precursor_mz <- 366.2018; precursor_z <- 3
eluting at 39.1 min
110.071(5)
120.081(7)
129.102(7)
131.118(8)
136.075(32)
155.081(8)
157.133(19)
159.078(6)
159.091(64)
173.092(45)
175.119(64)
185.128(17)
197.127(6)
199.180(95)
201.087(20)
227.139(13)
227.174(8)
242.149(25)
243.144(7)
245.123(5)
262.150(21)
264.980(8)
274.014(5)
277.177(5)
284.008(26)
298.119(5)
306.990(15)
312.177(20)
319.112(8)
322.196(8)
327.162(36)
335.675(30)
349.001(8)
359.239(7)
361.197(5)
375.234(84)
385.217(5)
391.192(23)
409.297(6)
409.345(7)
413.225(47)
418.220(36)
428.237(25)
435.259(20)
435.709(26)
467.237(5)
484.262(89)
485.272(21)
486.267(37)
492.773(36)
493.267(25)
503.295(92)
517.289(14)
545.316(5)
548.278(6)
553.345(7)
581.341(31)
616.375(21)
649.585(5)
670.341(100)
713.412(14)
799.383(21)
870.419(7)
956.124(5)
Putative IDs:
#1 LIAEWATHR (0.99)
Modifications: none
Elemental formula: C50H77N15O13
Monoisotopic mass: 1095.5825 Da
Precursor mass error: +0.9 ppm
From protein: Organic anion transporter 7 (SLC22A9, Q8IVM8)
Position in protein: 220-228
Neutral mass: 1095.584 Da
Matched peaks:
- y5, 670.341
- a2, 199.180
- y4, 484.262
- immonium W, 159.091
- y1, 175.119
- y3, 413.225
- int AT, 173.092
- y5-17(2+), 327.162
- y5(2+), 335.675
- y7(2+), 435.709
- y6-18(2+), 391.192
- y6, 799.383
- int AE, 201.087
- y2, 312.177
- int IA-28, 157.133
- int IA, 185.128
- b2, 227.174
- int AT-18, 155.081
- y7, 870.419
- y4-17, 467.237
- immonium H, 110.071

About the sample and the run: Sample from Homo sapiens. Fragmentation used: HCD.